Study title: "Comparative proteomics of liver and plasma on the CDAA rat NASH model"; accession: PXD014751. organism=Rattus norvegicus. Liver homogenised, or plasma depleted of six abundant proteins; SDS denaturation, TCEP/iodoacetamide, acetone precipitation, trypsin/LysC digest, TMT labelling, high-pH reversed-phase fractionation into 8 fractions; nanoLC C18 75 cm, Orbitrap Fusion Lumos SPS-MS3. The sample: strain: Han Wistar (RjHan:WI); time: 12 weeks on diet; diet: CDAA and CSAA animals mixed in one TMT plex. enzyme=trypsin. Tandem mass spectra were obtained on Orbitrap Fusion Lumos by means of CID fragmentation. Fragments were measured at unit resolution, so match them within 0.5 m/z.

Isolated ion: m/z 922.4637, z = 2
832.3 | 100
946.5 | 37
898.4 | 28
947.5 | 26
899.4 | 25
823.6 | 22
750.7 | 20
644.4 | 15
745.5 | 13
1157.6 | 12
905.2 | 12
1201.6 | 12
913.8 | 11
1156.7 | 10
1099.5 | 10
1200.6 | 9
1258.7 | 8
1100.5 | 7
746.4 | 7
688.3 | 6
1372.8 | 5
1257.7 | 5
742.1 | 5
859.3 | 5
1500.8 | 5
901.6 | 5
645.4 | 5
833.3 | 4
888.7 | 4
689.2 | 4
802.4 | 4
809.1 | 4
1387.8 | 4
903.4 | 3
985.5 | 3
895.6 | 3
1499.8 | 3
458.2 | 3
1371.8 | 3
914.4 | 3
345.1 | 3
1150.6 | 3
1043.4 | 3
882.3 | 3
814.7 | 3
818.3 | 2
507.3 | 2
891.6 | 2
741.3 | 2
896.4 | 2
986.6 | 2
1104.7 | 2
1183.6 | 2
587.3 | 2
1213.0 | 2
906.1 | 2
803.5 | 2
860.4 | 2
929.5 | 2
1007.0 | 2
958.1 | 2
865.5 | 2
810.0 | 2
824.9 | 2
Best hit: [TMT6plex]-VESVTGGSPLTNQYY [almost certain, 99%]
Formula: C79[13C]4H127N18[15N]O28
Precursor error: -4.0 ppm
Explained intensity: 42%
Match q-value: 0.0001
Observed mass: 1842.913 Da
Stretches of unproven order: V1-E2, S3-V4
Ions assigned: y_2 = 345.1; y_4 = 587.3; y_5 = 688.3; y_7 = 898.4; y_8 = 985.5; y_10 = 1099.5; y_11 = 1200.6; b_2 = 458.2; b_4 = 644.4; b_5 = 745.5; b_6 = 802.4; b_8 = 946.5; b_9 = 1043.4; b_10 = 1156.7; b_11 = 1257.7; b_12 = 1371.8; b_13 = 1499.8; y_11-17 = 1183.6; precursor-18(2+) = 913.8; b_4 isotope = 645.4; b_5 isotope = 746.4; b_6 isotope = 803.5; b_8 isotope = 947.5; y_8 isotope = 986.6; y_10 isotope = 1100.5